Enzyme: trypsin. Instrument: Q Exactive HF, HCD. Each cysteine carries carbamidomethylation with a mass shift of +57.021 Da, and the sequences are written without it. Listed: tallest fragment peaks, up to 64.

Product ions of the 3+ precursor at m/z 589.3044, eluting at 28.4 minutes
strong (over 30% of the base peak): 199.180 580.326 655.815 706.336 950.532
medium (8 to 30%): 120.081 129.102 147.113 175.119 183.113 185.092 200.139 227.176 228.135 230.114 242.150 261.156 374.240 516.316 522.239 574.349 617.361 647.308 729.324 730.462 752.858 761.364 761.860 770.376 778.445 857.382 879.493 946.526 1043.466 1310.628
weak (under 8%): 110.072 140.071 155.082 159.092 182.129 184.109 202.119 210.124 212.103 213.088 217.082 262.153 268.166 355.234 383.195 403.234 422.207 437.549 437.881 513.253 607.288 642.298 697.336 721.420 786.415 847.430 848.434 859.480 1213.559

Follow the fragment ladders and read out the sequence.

For the precursor at m/z 589.3044 in charge state 3+, the neutral mass is 1764.891 Da.

y ladder, read from the C-terminal end, beginning with water plus a proton (19.018):
y1 175.119: +156.101 = R
y2 262.153: +87.034 = S
y4 513.253: +251.100 = a gap consistent with H + N
y5 642.298: +129.045 = E
y6 729.324: +87.026 = S
y7 857.382: +128.058 = Q
y8 1043.466: +186.084 = W
y10 1213.559: +170.093 = a gap consistent with A + V, or G + L/I
y11 1310.628: +97.069 = P
Gap between the last y ion and the whole peptide (MH+): 455.27 = residues left unassigned

b series read N-terminus first; origin at a proton (1.007):
b2 227.176: +226.169 = a gap consistent with L/I + L/I
b3 355.234: +128.058 = Q

Between the cleavages of b 355.234 and y 1310.628, by the precursor mass: 101.04 = T

The steps fix <gap 226.169>QTP<gap 170.093>WQSE<gap 251.100>SR, where a mass stands for residues that they leave open.

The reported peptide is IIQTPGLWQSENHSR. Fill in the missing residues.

II accounts for the 226.169 gap (calc. 226.168).
GL accounts for the 170.093 gap (calc. 170.106).
NH accounts for the 251.100 gap (calc. 251.102).
Whole peptide: calculated 1764.891 Da, measured 1764.891.

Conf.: 99%
Annotation:
110.072	H immonium
155.082	int(PG)
159.092	W immonium
175.119	y1
199.180	a2
202.119	int(QT-28)
212.103	int(QT-18)
217.082	int(SE)
227.176	b2
230.114	int(QT)
242.150	int(IQ)
262.153	y2
268.166	int(PGL)
355.234	b3
513.253	y4
522.239	y8^2
607.288	y10^2
642.298	y5
647.308	y11-17^2
655.815	y11^2
697.336	y12-18^2
706.336	y12^2
729.324	y6
761.364	y13-18^2
761.860	y13-17^2
770.376	y13^2
857.382	y7
1043.466	y8
1213.559	y10
1310.628	y11
Apparently also in the isolation window: QVATGFTVINK, charge 2, m/z 589.33; its peaks: y1 147.113, b2 228.135, y2 261.156, y3 374.240, y6 721.420, y7 778.445, y8 879.493, y9 950.532